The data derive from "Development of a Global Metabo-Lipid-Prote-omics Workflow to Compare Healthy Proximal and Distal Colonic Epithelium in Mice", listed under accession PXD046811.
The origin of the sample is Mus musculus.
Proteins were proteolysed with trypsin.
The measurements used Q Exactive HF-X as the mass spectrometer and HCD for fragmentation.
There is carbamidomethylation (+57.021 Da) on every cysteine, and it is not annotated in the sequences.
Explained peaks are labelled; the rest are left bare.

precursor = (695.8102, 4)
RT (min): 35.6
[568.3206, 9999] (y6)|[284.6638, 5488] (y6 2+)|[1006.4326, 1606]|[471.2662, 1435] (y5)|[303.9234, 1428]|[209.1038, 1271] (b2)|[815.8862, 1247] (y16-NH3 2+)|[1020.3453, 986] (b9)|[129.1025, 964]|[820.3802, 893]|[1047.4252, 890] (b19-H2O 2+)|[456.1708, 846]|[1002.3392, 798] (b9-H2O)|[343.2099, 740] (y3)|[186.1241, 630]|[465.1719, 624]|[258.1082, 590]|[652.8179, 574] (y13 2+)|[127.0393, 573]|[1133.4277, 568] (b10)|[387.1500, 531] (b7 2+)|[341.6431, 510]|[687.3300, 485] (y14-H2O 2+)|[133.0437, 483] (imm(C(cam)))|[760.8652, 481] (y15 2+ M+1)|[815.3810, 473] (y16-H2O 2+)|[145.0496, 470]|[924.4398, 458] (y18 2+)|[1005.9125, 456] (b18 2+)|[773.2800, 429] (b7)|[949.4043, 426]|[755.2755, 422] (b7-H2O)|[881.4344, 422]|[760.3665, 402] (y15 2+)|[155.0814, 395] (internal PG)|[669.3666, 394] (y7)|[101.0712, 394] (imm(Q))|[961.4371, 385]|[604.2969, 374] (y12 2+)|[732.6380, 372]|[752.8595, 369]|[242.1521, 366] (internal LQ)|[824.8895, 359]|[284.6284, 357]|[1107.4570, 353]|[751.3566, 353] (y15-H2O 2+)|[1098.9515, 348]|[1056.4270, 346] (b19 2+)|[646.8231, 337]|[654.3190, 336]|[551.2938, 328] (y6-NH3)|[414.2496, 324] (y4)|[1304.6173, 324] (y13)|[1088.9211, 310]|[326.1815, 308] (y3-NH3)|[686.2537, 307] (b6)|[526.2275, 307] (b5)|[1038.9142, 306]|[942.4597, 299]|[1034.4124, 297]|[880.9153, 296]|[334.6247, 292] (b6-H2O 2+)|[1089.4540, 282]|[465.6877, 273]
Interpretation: AHTESCSCSLQQSPHADNTTPGAPAR
Probability: 99%
Chemical formula: C110H174N38O43S2; Mass error: +2.8 ppm; Matched intensity: 69%; Bond coverage: 16 of 25; Protein match: cGMP-specific 3',5'-cyclic phosphodiesterase (Pde5a, Q8CG03); Residues: 64-89; Organism: Mus musculus; Residues whose order the peaks leave open: A1-H2, T3-S5, Q12-S13, H15-N18, P24-R26